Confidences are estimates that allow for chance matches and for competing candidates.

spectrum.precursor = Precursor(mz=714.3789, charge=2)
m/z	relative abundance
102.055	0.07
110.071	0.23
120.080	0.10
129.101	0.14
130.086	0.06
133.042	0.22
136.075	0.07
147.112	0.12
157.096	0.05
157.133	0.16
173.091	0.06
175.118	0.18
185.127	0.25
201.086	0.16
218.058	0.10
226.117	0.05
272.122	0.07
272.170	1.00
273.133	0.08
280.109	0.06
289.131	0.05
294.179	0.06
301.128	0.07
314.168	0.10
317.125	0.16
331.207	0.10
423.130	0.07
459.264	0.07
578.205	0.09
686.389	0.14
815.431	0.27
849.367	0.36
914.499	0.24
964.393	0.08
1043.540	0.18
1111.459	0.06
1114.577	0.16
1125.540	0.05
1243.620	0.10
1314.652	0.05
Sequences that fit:
* IAEAEVENLQGVR (secure)
Calculated mass: 1426.7416 Da | Matched intensity: 37% | Protein's organism: Sparus aurata | Precursor neutral mass: 1426.743 Da
Labelled peaks:
175.118: y1
331.207: y3
459.264: y4
686.389: y6
815.431: y7
914.499: y8
1043.540: y9
1114.577: y10
1243.620: y11
1314.652: y12
185.127: b2
314.168: b3
157.133: a2
272.122: int(AEA)
102.055: immonium E
Likely also present: VGC(cam)FDPYSDDPR (2+, m/z 714.30): b2 157.096, y2 272.170, b3 317.125, y7 849.367, y8 964.393, y9 1111.459

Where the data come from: The sample is from Sparus aurata. Recorded for this sample: material: skin mucus; treatment: repeated net-handling. Proteins were cut into peptides with trypsin. Which instrument? Q Exactive.